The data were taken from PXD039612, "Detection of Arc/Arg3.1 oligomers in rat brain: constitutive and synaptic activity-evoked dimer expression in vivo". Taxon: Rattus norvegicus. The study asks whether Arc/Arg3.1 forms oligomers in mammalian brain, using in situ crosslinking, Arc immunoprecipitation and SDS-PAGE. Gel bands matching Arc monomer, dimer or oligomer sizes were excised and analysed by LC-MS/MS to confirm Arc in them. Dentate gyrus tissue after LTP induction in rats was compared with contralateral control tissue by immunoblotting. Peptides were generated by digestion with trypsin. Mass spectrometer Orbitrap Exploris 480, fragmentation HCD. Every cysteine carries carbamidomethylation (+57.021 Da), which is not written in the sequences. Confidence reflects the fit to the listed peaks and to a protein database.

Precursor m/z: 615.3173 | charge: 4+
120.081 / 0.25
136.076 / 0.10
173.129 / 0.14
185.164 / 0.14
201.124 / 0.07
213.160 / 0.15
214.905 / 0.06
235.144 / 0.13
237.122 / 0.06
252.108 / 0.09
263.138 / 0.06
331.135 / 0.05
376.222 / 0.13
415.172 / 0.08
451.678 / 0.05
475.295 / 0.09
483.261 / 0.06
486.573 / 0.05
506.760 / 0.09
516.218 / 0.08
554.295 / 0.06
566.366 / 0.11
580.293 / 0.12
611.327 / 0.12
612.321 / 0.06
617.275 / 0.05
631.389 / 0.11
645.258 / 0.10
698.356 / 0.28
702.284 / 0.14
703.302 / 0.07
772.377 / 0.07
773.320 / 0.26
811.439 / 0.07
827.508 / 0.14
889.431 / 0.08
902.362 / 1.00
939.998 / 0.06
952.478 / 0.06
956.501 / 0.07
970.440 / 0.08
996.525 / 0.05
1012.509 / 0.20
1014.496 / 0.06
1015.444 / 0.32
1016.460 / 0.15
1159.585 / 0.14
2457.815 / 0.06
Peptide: LVYVFSQDFTVFGGSLSGAHAQK - high
Error: +2.9 ppm | Share of listed intensity explained: 34% | Backbone bonds with an ion: 11 of 22 | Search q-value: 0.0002 | Protein match: Propionyl-CoA carboxylase beta chain, mitochondrial (Pccb, P07633) | Protein positions: 120-142 | Organism: Rattus norvegicus | Order not shown by the fragments: L1-V2, F5-D8, F9-V11, G13-S15, H20-K23
Marked peaks:
120.081 → Imm-F
136.076 → Imm-Y
185.164 → a2
213.160 → b2
376.222 → b3
475.295 → b4
483.261 → y4
506.760 → y11++
554.295 → y5
580.293 → y12++
611.327 → y6
698.356 → y7
811.439 → y8
952.478 → b8
1012.509 → y11
1159.585 → y12